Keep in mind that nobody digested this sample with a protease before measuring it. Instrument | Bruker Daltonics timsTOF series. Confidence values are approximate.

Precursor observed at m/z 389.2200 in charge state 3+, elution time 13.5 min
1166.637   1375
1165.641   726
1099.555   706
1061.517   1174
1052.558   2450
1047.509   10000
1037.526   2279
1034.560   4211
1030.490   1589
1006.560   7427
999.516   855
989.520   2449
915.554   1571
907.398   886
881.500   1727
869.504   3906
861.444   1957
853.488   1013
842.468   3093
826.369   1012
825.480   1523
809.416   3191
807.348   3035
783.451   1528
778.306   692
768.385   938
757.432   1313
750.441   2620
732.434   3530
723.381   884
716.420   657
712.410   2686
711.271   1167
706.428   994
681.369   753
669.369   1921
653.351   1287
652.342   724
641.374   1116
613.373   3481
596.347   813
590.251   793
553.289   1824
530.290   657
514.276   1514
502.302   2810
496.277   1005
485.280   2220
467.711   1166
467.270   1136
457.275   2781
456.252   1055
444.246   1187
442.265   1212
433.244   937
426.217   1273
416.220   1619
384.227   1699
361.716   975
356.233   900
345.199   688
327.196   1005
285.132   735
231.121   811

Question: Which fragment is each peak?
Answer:
356.233 → a3
384.227 → b3
416.220 → y3
457.275 → internal VQTK
467.270 → b4-18
485.280 → b4
496.277 → y8-18^2
514.276 → internal TKHF
553.289 → y4
596.347 → b5-17
613.373 → b5
681.369 → y5
732.434 → b6-18
750.441 → b6
1006.560 → a8
1034.560 → b8
1165.641 → prec

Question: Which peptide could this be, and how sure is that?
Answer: RVQTKHFHI
Conf.: 0.99